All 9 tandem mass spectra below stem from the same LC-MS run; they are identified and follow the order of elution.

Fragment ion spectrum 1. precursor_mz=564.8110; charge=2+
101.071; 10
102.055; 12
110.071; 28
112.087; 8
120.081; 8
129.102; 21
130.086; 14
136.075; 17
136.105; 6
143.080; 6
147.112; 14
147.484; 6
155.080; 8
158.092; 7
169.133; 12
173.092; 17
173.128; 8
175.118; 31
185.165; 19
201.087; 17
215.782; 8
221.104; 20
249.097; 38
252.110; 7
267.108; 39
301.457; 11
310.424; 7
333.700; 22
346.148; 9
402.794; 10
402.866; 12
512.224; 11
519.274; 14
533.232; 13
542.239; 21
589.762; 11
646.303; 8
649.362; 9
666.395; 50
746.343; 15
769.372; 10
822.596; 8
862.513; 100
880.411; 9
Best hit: EHPVPPLPSR - 90%
Labelled peaks: a1+ at 102.055; imm(H) at 110.071; imm(R-NH3) at 112.087; y1-NH3+ at 158.092; y1+ at 175.118; b2-H2O+ at 249.097; b2+ at 267.108; y6++ at 333.700; b3-H2O+ at 346.148; y6-NH3+ at 649.362; y6+ at 666.395; y8+ at 862.513

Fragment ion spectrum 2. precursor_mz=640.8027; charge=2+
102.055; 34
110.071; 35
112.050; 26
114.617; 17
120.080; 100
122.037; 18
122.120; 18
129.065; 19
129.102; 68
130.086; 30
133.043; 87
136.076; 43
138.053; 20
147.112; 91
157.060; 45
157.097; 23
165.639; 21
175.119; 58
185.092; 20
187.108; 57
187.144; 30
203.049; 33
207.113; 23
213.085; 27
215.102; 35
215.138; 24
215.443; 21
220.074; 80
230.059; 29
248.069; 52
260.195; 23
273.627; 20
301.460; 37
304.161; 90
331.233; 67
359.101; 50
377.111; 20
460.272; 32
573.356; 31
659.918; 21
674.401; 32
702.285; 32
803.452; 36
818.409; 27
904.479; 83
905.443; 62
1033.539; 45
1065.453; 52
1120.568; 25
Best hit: C[Carbamidomethyl]SETETLEALK - 99%
Labelled peaks: imm(E) at 102.055; y1-H2O+ at 129.102; y1-NH3+ at 130.086; a1+ at 133.043; y1+ at 147.112; a2+ at 220.074; b2-H2O+ at 230.059; b2+ at 248.069; y2+ at 260.195; y3+ at 331.233; b3-H2O+ at 359.101; b3+ at 377.111; y4+ at 460.272; y5+ at 573.356; y6+ at 674.401; y7+ at 803.452; y9+ at 1033.539; y10+ at 1120.568

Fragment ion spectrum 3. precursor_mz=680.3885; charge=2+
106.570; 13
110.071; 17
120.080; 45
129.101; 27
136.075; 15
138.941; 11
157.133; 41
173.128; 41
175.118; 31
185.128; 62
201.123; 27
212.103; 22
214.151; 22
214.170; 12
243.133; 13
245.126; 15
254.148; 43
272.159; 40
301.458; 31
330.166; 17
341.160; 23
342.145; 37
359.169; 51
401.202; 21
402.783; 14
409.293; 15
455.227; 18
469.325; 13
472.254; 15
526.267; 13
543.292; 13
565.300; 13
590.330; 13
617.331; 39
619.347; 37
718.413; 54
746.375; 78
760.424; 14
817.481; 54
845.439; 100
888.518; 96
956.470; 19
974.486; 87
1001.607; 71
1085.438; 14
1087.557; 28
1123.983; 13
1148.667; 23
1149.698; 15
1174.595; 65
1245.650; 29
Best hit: NPFLAVVTTNRK - 99%
Labelled peaks: imm(F) at 120.080; y1-H2O+ at 129.101; b2+ at 212.103; b3-H2O+ at 341.160; b3-NH3+ at 342.145; b3+ at 359.169; b4-NH3+ at 455.227; b4+ at 472.254; b5-NH3+ at 526.267; b5+ at 543.292; y5+ at 619.347; y6+ at 718.413; y7+ at 817.481; y8+ at 888.518; y9+ at 1001.607; y10+ at 1148.667

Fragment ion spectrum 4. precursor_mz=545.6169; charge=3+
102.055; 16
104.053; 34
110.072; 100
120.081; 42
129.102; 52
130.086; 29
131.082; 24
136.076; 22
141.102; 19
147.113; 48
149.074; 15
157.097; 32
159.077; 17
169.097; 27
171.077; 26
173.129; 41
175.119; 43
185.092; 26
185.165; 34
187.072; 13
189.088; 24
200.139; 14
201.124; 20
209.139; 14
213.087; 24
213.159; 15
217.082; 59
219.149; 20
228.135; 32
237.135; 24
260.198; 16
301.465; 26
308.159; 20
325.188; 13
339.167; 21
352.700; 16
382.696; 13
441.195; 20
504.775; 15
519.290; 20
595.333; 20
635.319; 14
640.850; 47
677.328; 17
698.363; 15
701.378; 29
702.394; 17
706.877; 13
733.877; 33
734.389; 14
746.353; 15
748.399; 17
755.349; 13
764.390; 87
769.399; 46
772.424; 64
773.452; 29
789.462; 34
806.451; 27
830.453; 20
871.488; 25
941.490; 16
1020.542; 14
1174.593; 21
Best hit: SPDLDVHVAGPDATLK - 90%
Labelled peaks: imm(H) at 110.072; y1-H2O+ at 129.102; y1-NH3+ at 130.086; y1+ at 147.113; a2+ at 157.097; b2+ at 185.092; internal VAG at 228.135; y2+ at 260.198; internal VAGP at 325.188; internal PDLD at 441.195; y10++ at 504.775; internal PDLDVH at 677.328; y7+ at 701.378; b7-H2O+ at 746.353; y8+ at 772.424; y9+ at 871.488

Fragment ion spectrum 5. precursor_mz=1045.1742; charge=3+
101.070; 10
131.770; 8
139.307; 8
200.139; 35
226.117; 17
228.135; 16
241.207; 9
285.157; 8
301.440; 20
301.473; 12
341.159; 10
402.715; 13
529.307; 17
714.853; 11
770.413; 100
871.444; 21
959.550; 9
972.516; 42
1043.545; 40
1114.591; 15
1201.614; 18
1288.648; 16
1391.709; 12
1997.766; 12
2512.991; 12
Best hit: QVMGPPGPGFHGNAVSSPQSSAATTPGSPSLGR - 90%
Labelled peaks: a1+ at 101.070; a2+ at 200.139; internal PQ at 226.117; b2+ at 228.135; internal NAV at 285.157; b3-H2O+ at 341.159; y5+ at 529.307; b15-H2O++ at 714.853; y8+ at 770.413; y10+ at 972.516; y11+ at 1043.545; y12+ at 1114.591; y13+ at 1201.614; y14+ at 1288.648

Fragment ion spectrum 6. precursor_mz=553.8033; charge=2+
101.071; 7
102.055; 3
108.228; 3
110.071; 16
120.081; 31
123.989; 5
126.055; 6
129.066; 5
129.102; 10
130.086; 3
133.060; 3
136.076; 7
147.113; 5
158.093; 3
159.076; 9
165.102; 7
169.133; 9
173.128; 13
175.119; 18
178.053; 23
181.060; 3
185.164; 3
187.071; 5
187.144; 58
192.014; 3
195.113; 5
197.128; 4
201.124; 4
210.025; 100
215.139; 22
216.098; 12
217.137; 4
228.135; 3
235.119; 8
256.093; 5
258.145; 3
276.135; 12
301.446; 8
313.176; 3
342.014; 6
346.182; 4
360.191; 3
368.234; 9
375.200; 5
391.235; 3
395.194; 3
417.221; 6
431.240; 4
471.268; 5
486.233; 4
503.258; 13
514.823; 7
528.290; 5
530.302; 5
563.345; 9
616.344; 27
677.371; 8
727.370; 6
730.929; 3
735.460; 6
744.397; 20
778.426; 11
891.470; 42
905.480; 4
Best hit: TNLTFLAGNR - 95%
Labelled peaks: imm(F) at 120.081; y1-NH3+ at 158.093; y1+ at 175.119; b2+ at 216.098; y3+ at 346.182; y4+ at 417.221; y5+ at 530.302; y6+ at 677.371; b7-NH3+ at 744.397; y7+ at 778.426
Probable second peptide in the scan: TLFQIQAER (2+), giving b2+ at 215.139; y3+ at 375.200; y4+ at 503.258; y5+ at 616.344; y7+ at 891.470

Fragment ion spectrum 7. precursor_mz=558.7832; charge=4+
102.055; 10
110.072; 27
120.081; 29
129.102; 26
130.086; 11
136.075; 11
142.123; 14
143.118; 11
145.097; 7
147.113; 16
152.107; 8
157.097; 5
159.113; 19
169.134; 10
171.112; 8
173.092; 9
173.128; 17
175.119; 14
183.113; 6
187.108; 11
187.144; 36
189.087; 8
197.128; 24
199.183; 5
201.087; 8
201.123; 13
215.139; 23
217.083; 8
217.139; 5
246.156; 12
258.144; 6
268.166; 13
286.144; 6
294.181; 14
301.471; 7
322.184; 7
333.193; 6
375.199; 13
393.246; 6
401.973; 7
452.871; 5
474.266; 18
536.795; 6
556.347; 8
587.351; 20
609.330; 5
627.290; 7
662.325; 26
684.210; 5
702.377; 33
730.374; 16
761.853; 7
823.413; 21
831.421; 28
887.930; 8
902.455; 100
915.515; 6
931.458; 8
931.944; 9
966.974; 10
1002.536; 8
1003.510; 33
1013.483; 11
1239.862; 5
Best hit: LSVASEGESHLLREDSEVFK - 99%
Labelled peaks: imm(E) at 102.055; imm(H) at 110.072; imm(F) at 120.081; y1-H2O+ at 129.102; y1-NH3+ at 130.086; y1+ at 147.113; a2+ at 173.128; b2-H2O+ at 183.113; y3++ at 197.128; b2+ at 201.123; internal SVA at 258.144; y2+ at 294.181; y3+ at 393.246; y5+ at 609.330; y12++ at 730.374; y14++ at 823.413; y15++ at 887.930; y16++ at 931.458; y17++ at 966.974
Probable second peptide in the scan: LTAEDLVEAR (2+), giving y1+ at 175.119; b2+ at 215.139; y2+ at 246.156; y3+ at 375.199; y4+ at 474.266; y5+ at 587.351; y6+ at 702.377; y7+ at 831.421; y8+ at 902.455; y9+ at 1003.510

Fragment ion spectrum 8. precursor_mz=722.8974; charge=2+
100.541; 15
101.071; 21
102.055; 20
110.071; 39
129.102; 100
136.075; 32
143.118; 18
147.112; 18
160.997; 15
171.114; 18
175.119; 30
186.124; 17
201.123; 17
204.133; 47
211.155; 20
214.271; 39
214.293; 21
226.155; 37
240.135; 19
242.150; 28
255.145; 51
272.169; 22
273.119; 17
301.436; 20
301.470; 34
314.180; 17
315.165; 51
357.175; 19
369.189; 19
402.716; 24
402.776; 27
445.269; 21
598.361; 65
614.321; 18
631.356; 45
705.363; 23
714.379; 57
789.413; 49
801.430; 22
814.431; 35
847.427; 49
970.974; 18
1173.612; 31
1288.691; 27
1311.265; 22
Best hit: RVLFDTDLVNPR - 90%
Labelled peaks: y1+ at 175.119; y2-NH3+ at 255.145; y2+ at 272.169; y3-NH3+ at 369.189; y5+ at 598.361; b5-NH3+ at 614.321; b5+ at 631.356; precursor-NH3++ at 714.379; y7+ at 814.431; b7+ at 847.427; b10+ at 1173.612; y11+ at 1288.691

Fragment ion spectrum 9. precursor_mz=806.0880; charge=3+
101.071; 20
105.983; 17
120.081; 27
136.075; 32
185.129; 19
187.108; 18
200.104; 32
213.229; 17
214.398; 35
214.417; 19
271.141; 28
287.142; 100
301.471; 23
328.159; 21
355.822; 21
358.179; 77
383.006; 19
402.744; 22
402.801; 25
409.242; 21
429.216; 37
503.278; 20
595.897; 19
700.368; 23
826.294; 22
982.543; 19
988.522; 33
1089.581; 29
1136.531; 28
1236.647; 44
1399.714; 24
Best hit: [Acetyl]-MIAAQLLAYYFTELKDDQIK - 90%
Labelled peaks: imm(Q) at 101.071; imm(F) at 120.081; imm(Y) at 136.075; internal IA at 185.129; internal AQ at 200.104; internal AAQ at 271.141; b2+ at 287.142; b3+ at 358.179; b4+ at 429.216; y4+ at 503.278; y11++ at 700.368; y8+ at 988.522; y9+ at 1089.581; y10+ at 1236.647; y11+ at 1399.714

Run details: Species of origin: Sus scrofa domesticus. Proteins were subjected to digestion with trypsin. The instrument was Q Exactive HF, and the fragmentation method was HCD.